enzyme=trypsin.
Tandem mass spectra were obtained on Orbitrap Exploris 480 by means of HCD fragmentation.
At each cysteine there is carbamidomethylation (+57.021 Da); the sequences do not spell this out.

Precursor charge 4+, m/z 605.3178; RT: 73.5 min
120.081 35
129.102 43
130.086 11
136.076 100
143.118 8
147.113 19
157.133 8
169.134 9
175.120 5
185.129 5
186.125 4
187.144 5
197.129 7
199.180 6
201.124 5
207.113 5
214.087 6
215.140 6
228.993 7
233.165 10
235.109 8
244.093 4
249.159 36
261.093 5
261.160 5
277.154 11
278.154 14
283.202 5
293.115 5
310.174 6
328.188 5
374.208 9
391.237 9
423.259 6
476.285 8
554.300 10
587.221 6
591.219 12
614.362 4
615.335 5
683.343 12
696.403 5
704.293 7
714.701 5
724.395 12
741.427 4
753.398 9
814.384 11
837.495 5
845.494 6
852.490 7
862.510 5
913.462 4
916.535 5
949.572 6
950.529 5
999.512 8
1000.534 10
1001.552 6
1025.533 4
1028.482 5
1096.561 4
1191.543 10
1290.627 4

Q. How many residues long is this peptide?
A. Residues: 19.

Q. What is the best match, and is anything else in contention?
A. YILDREPIKVYDVMEYLMK
Reliability: 0.99

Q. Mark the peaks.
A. 129.102: y1-H2O | 130.086: y1-NH3 | 136.076: Imm-Y | 147.113: y1 | 249.159: a2 | 261.093: ME internal | 277.154: b2 | 278.154: y2 | 293.115: EY internal | 374.208: y3-NH3 | 391.237: y3 | 554.300: y4 | 614.362: b10²⁺ | 683.343: y5 | 714.701: y17³⁺ | 753.398: b12²⁺ | 814.384: y6 | 913.462: y7 | 1000.534: b8 | 1028.482: y8 | 1191.543: y9 | 1290.627: y10

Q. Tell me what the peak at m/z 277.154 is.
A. The ion at m/z 277.154 is b2, corresponding to the first 2 residues (YI), charge 1+.